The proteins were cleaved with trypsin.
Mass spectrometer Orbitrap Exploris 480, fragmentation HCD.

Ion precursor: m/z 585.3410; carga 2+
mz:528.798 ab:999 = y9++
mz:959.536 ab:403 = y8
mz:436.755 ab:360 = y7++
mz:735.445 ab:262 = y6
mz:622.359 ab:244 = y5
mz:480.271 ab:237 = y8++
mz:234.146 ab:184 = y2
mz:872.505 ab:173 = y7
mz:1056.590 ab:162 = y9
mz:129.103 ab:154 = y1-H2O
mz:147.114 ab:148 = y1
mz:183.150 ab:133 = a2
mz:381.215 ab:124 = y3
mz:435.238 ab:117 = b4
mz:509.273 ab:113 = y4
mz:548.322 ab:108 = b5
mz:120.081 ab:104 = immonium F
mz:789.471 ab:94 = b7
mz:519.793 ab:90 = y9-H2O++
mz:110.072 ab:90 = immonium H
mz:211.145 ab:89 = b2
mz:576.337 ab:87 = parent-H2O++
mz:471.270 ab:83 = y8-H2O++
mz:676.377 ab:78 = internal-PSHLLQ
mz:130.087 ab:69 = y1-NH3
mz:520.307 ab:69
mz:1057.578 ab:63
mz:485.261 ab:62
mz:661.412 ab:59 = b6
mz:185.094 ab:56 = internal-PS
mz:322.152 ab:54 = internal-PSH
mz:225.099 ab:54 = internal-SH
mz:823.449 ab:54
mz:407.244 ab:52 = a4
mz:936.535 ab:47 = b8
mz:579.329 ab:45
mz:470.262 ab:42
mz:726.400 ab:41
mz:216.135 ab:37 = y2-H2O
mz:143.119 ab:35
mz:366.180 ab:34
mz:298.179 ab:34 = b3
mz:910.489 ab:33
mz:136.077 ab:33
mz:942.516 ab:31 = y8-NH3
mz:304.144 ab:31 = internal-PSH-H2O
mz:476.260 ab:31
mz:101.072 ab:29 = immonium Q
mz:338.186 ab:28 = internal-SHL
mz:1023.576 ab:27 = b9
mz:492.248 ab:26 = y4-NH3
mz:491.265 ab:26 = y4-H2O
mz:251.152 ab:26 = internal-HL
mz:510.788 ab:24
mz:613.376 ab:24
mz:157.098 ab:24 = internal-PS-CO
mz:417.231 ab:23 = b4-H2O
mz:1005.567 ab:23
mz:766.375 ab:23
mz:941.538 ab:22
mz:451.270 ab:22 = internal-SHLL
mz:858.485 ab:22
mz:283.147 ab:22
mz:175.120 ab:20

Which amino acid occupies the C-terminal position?
Lysine (K)

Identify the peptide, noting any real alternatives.
LPSHLLQFSK
Certainty: 99%